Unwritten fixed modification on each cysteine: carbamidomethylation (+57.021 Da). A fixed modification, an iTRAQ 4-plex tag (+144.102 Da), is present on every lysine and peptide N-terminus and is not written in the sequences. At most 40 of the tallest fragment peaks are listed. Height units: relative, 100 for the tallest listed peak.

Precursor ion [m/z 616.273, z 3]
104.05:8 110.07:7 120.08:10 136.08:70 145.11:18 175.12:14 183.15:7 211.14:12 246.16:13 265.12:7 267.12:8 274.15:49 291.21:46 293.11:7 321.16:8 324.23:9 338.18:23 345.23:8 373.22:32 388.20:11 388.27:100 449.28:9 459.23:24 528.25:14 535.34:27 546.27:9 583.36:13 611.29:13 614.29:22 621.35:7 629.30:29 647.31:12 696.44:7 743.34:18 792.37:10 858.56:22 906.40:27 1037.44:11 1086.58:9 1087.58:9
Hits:
  DAGASTYMYEFEYR 0.99
Modifications: only the fixed ones
Formula: C80[13C]3H115N18[15N]O27S
Calculated mass: 1845.8002 Da
Matched intensity: 46%
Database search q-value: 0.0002
Taxon: Mus musculus
Residues the ladder does not order: D1-G3, F11-E12
Peak identities: 104.05: imm. M | 120.08: imm. F | 136.08: imm. Y | 145.11: tag ion | 175.12: y1 | 265.12: internal-TY | 293.11: internal-YE | 321.16: y2-NH3 | 338.18: y2 | 388.20: b3 | 459.23: b4 | 528.25: b5-H2O | 546.27: b5 | 614.29: y4 | 629.30: b6-H2O | 647.31: b6 | 743.34: y5 | 792.37: b7-H2O | 906.40: y6 | 1037.44: y7

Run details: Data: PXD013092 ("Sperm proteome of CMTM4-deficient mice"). organism=Mus musculus. The sample: material: sperm; itraq mix: Cmtm4 knockout and wild type. Enzymatic digestion was performed using trypsin. The peptides were measured on Q Exactive.